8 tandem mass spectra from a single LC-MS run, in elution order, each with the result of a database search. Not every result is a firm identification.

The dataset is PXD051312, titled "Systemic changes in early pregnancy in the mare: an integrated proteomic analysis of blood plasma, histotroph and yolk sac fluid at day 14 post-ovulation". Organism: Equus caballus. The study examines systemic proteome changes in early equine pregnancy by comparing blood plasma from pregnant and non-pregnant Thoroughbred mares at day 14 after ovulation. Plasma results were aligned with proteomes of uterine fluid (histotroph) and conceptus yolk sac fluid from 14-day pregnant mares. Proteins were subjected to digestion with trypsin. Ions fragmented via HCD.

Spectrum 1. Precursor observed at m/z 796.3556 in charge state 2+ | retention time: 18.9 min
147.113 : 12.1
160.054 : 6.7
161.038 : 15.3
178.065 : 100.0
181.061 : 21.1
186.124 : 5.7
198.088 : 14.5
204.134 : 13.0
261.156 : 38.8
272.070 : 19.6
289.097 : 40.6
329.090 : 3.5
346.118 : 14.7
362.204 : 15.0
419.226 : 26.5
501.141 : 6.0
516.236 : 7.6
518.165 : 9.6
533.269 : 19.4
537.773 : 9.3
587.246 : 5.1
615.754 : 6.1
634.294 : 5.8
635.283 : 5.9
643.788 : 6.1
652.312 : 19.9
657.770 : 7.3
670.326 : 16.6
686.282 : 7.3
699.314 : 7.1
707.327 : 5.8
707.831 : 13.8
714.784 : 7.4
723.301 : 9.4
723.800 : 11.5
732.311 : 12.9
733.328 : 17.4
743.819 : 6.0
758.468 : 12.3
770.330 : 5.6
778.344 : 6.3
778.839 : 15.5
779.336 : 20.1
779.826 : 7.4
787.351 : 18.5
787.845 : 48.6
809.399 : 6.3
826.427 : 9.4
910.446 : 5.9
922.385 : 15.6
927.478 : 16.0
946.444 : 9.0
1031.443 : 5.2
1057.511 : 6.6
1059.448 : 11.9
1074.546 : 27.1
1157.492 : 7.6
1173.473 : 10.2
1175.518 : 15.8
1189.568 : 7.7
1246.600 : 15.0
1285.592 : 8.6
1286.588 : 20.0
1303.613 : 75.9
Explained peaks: y13 (1303.613); p-NH3++ (787.845); b2 (289.097); y3 (261.156); y10 (1074.546); y5 (419.226); y13-NH3 (1286.588); y13++ (652.312); b2-NH3 (272.070); y6 (533.269); p-H2O++ (787.351); y7 (670.326); y9 (927.478); b8 (922.385); y4 (362.204); y12 (1246.600); b3 (346.118); y14-NH3++ (707.831); y2 (204.134); y1 (147.113); b9 (1059.448); b14++ M+1 (723.800); b10 (1173.473); b5 (518.165); y8 (826.427); b14++ (723.301); y10++ (537.773); y13-H2O (1285.592); y11 (1189.568); y6-NH3 (516.236); b14-NH3++ (714.784); b13-NH3++ (686.282); b12-NH3++ (657.770); y10-NH3 (1057.511); y8-NH3 (809.399); b11++ (615.754); b5-NH3 (501.141); y9-NH3 (910.446); y14-H2O++ (707.327); y2-H2O (186.124); a9 (1031.443); b10++ (587.246); b3-NH3 (329.090)
Proposed peptide: C[+57.0215]QGGDFTRHNGTGGK
Certainty: almost certain
Not ruled out: none close
Chemical formula: C63H98N24O23S
Cleavages seen: 13 of 14
Measured neutral mass: 1590.697 Da

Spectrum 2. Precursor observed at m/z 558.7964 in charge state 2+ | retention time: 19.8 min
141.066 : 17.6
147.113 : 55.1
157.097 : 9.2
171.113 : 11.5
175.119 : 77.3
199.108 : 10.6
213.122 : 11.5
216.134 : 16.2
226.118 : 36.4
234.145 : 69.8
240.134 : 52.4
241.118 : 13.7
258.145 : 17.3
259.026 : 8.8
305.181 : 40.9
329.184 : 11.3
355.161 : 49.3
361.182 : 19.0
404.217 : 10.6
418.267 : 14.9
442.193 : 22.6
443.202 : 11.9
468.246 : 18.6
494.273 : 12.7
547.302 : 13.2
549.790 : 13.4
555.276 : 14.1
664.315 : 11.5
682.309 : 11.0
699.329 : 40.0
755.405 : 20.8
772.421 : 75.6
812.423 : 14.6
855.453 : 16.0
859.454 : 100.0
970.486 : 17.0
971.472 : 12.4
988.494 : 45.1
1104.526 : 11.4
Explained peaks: y8 (859.454); y7 (772.421); y2 (234.145); y1 (147.113); b2-H2O (240.134); int. PQE (355.161); y9 (988.494); y3 (305.181); b6 (699.329); int. PQ (226.118); int. ESPQ (442.193); int. PQEI (468.246); b2 (258.145); b9 (970.486); y2-H2O (216.134); y4 (418.267); b7 (812.423); b2-NH3 (241.118); p-H2O++ (549.790); y5 (547.302); y9-NH3 (971.472); y6-H2O++ (329.184); b6-NH3 (682.309)
Proposed peptide: KESPQEIASK
Certainty: almost certain
Not ruled out: none close
Chemical formula: C47H81N13O18
Cleavages seen: 8 of 9
Measured neutral mass: 1115.578 Da

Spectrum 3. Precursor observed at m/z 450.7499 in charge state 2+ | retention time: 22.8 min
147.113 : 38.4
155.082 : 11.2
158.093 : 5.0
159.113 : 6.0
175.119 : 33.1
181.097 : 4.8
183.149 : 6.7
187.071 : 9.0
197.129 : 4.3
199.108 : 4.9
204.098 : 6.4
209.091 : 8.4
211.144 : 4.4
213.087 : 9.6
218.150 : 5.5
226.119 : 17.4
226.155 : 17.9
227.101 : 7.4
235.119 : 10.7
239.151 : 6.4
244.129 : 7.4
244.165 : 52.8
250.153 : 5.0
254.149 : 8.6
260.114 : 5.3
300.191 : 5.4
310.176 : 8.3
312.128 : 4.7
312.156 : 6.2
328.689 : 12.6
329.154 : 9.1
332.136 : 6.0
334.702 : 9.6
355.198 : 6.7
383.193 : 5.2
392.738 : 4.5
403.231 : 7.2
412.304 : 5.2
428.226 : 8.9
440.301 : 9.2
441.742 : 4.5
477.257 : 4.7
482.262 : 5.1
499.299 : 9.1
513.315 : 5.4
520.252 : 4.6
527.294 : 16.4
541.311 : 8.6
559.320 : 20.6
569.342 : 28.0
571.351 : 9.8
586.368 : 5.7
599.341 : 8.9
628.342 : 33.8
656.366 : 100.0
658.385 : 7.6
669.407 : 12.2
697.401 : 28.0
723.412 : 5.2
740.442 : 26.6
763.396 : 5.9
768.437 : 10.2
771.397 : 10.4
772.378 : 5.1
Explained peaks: b5 (569.342); b6 (697.401); a7 (740.442); a6 (669.407); b7 (768.437); b4 (440.301); y2-NH3 (187.071); y2 (204.098); b2-NH3 (239.151); a4 (412.304); p-H2O++ (441.742)
Proposed peptide: VRALEQAN
Certainty: more likely than not
Not ruled out: none close
Measured neutral mass: 899.485 Da

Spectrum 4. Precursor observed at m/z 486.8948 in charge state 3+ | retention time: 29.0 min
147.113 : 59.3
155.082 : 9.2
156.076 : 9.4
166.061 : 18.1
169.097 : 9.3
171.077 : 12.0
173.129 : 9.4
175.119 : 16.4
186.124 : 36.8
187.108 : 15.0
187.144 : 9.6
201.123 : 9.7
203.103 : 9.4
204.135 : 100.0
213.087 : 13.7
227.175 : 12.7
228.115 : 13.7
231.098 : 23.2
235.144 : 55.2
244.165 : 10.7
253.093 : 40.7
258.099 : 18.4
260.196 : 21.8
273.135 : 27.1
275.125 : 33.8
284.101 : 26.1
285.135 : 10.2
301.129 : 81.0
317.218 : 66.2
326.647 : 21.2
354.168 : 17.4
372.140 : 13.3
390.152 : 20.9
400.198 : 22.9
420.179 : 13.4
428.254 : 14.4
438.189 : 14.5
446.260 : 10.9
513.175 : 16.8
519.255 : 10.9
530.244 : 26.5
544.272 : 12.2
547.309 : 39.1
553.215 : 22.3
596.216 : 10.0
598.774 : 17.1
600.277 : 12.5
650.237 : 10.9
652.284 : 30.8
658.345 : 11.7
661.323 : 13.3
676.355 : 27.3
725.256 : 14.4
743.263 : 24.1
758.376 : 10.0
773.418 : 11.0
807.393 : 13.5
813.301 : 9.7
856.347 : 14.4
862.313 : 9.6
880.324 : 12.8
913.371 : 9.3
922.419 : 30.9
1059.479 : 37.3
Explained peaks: y2 (204.135); int. YH (301.129); y3 (317.218); y1 (147.113); a2 (235.144); int. HD (253.093); y5 (547.309); y9 (1059.479); y2-H2O (186.124); int. HH (275.125); y8 (922.419); b5 (652.284); y6 (676.355); int. YH-CO (273.135); y9++ (530.244); int. ET (231.098); b3 (400.198); int. YHHD (553.215); b5++ (326.647); int. HHD (390.152); y10++ (598.774); int. HDME (513.175); y2-NH3 (187.108); int. YHH (438.189); y4-H2O (428.254); int. ET-H2O (213.087); y7 (807.393); y6-H2O (658.345); y4 (446.260); int. ET-CO (203.103)
Proposed peptide: VYHHDMETELGK
Certainty: more likely than not
Not ruled out: none close
Measured neutral mass: 1457.663 Da

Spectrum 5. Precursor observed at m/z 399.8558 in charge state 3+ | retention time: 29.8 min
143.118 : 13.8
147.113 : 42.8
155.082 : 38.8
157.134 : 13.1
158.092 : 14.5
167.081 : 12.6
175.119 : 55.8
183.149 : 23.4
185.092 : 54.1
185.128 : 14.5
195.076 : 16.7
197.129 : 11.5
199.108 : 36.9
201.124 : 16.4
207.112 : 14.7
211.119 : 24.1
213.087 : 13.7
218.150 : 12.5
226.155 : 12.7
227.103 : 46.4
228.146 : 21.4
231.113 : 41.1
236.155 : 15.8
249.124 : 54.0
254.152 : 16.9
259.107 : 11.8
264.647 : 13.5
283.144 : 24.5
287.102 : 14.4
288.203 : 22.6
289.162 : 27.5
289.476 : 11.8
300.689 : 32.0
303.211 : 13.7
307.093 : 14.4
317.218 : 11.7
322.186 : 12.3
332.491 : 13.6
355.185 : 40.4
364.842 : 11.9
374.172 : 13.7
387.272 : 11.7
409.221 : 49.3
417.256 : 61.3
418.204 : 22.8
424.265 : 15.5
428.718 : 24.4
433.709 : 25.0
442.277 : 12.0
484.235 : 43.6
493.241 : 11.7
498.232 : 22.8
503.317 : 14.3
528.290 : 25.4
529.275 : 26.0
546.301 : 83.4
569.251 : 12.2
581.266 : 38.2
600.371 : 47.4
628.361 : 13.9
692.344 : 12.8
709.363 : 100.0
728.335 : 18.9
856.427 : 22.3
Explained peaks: y5 (709.363); y4 (546.301); y3 (417.256); a2 (185.092); y7-H2O++ (484.235); y1 (147.113); y5++ (355.185); y4-NH3 (529.275); y4-H2O (528.290); y6++ (428.718); y6 (856.427); b2-H2O (195.076); b2 (213.087); y2 (303.211); int. PEF (374.172); y4-H2O++ (264.647); y5-NH3 (692.344); y7++ (493.241)
Proposed peptide: DPEFYENRK
Certainty: almost certain
Not ruled out: none close
Chemical formula: C53H76N14O18
Cleavages seen: 7 of 8
Measured neutral mass: 1196.546 Da

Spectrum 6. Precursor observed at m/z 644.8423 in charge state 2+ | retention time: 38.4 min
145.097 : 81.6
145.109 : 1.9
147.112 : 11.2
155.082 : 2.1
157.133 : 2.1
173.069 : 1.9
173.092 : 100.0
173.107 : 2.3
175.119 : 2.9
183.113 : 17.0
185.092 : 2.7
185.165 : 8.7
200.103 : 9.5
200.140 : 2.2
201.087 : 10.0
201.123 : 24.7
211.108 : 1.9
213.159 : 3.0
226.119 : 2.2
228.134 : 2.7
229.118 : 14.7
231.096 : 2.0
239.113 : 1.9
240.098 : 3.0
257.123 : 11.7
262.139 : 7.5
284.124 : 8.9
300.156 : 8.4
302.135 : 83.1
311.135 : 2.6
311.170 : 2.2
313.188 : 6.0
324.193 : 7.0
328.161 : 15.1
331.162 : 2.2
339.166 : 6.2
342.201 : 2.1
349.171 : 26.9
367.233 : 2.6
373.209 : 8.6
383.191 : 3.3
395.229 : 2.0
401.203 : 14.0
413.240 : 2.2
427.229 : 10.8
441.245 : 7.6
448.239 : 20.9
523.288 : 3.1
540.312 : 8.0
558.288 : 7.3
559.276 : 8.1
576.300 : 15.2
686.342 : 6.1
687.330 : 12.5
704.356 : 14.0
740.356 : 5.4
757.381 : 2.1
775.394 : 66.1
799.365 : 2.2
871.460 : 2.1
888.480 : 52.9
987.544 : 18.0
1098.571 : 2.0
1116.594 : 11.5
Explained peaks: b2 (173.092); b3 (302.135); a2 (145.097); y7 (775.394); y8 (888.480); y3 (349.171); int. EV-CO (201.123); y4 (448.239); y9 (987.544); y5 (576.300); int. AQQ (328.161); int. EV (229.118); b4 (401.203); y6 (704.356); y6-NH3 (687.330); int. QQ (257.123); y10 (1116.594); y1 (147.112); int. AQQV (427.229); int. AE (201.087); int. AQ (200.103); b3-H2O (284.124); int. VI-CO (185.165); a4 (373.209); int. AEV (300.156); y5-NH3 (559.276); int. IAQQ (441.245); y2 (262.139); y5-H2O (558.288); int. EVI-H2O (324.193); y6-H2O (686.342); int. IAQ (313.188); b4-H2O (383.191); int. VI (213.159); int. QV (228.134); y3-H2O (331.162); int. QV-CO (200.140); int. AEVI (413.240); int. EVI (342.201); b2-H2O (155.082); y7-H2O (757.381); y8-NH3 (871.460); y10-H2O (1098.571); int. EV-H2O (211.108)
Proposed peptide: TAEVIAQQVSDK
Certainty: almost certain
Not ruled out: none close
Chemical formula: C54H93N15O21
Cleavages seen: 10 of 11
Measured neutral mass: 1287.670 Da

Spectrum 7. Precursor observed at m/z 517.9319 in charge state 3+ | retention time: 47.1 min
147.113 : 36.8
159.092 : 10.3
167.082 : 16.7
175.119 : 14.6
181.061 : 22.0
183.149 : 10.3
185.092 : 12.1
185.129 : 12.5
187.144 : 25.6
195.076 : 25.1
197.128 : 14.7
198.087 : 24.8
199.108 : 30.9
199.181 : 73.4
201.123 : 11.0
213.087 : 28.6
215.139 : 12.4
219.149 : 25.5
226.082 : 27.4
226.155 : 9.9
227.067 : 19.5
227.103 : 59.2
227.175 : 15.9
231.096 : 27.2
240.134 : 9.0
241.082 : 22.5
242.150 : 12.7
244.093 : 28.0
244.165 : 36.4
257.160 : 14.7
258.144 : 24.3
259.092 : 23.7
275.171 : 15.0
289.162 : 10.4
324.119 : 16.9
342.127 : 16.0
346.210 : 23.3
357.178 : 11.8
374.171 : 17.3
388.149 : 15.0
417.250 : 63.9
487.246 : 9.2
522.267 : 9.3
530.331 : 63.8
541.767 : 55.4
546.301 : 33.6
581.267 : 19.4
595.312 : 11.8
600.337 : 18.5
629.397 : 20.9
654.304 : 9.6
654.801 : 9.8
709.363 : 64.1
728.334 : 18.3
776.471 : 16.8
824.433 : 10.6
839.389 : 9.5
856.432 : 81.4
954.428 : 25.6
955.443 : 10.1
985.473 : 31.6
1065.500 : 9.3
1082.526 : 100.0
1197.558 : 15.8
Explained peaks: y8 (1082.526); y6 (856.432); a2 (199.181); y5 (709.363); y8++ (541.767); y1 (147.113); y4 (546.301); y7 (985.473); int. PEF (374.171); int. DPE-H2O (324.119); int. DPE (342.127); b2 (227.175); y9 (1197.558); int. LQD (357.178); y10-NH3++ (654.801); y10-H2O++ (654.304); y8-NH3 (1065.500)
Proposed peptide: ILQDPEFYENRK
Certainty: almost certain
Not ruled out: none close
Chemical formula: C70H106N18O22
Cleavages seen: 8 of 11
Measured neutral mass: 1550.774 Da

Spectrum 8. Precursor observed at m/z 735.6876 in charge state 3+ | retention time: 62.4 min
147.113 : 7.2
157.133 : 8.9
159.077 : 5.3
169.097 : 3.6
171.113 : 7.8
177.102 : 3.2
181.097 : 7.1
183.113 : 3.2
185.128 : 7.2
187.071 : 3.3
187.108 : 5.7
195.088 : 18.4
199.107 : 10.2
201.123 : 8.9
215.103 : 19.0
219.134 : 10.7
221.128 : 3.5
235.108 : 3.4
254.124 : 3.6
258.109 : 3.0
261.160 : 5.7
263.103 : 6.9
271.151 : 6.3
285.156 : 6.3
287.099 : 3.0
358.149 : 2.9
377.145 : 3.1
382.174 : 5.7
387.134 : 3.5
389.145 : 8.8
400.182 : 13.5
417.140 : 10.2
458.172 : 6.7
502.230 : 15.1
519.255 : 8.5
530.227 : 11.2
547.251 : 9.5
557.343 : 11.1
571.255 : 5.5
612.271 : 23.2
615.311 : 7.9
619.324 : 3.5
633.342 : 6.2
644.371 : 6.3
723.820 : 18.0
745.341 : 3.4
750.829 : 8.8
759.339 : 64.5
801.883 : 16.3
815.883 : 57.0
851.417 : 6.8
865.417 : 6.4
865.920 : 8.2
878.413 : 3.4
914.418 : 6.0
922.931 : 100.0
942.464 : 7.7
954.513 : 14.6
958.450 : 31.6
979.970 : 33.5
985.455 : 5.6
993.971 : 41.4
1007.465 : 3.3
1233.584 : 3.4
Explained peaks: b17++ (922.931); b14++ (759.339); b15++ (815.883); b19++ (993.971); b18++ (958.450); b5 (612.271); int. VD (215.103); b13++ (723.820); y2 (219.134); int. AI-CO (157.133); y2-H2O (201.123); b14-NH3++ (750.829); b16++ M+1 (865.920); int. AI (185.128); b16++ (865.417); b2 (271.151); b17-NH3++ (914.418); int. VD-CO (187.108); b19-NH3++ (985.455); int. GE-CO (159.077); b2-NH3 (254.124); int. GE (187.071); int. GEA (258.109)
Proposed peptide: NRPEDYQGGRSGEAIVDAALS
Certainty: highly likely
Not ruled out: none close
Chemical formula: C91H145N29O35
Cleavages seen: 9 of 20
Measured neutral mass: 2204.041 Da